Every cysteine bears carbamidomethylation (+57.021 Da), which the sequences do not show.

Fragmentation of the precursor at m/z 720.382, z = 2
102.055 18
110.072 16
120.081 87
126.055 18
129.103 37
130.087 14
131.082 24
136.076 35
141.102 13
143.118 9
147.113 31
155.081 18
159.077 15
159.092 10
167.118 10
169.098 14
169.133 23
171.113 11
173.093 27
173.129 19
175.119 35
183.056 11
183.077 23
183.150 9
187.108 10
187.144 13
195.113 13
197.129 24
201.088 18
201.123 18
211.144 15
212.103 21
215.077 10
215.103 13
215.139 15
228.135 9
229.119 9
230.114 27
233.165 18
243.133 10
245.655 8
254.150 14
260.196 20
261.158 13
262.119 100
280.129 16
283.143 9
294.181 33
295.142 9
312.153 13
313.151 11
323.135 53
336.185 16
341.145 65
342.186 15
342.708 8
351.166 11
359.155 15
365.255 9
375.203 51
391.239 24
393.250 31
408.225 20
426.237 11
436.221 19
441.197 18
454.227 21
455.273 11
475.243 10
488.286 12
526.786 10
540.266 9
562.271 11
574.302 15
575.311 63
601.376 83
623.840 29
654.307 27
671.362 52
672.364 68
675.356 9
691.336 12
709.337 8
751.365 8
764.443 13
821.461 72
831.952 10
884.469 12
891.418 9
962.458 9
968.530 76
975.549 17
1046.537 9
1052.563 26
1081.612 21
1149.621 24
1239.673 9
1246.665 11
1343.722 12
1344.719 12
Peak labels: a1 = 102.055 | imm. F = 120.081 | y1-H2O = 129.103 | y1-NH3 = 130.087 | imm. Y = 136.076 | y1 = 147.113 | a2 = 173.093 | b2-H2O = 183.077 | b2 = 201.088 | a3 = 230.114 | y2 = 260.196 | b4-H2O = 341.145 | int PLM = 342.186 | b4 = 359.155 | y3 = 391.239 | b5-H2O = 454.227 | int PLML = 455.273 | y5 = 601.376 | y6 = 764.443 | y7 = 821.461 | y8 = 968.530 | y9 = 1081.612 | y11 = 1239.673
Putative IDs:
#1 EAGTLFGYPLMLK | 0.99
Molecular formula: C68H106N14O18S; Theoretical neutral mass: 1438.7530 Da; Matched intensity: 35%; Observed mass: 1438.749 Da; Residues whose order the peaks leave open: E1-A2, G3-T4, P9-L10
Probably mixed in: FNLLPVDEVNPPVVPPPPAGGVPVYHR (4+, m/z 719.89): y1 = 175.119 | b2 = 262.119 | b3 = 375.203 | y3 = 475.243 | b4 = 488.286 | y5 = 671.362 | y10 = 1052.563 | y11 = 1149.621 | y12 = 1246.665 | y13 = 1343.722

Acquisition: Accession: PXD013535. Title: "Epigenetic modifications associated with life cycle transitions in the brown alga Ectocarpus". Sample source (organism): Ectocarpus siliculosus. Experimental condition: strain: Ec32; material: histones from isolated nuclei; extract: acid-extracted histones, SDS-PAGE gel band, protease digest. For digestion, trypsin was used. Fragmentation: HCD; instrument: Q Exactive HF-X.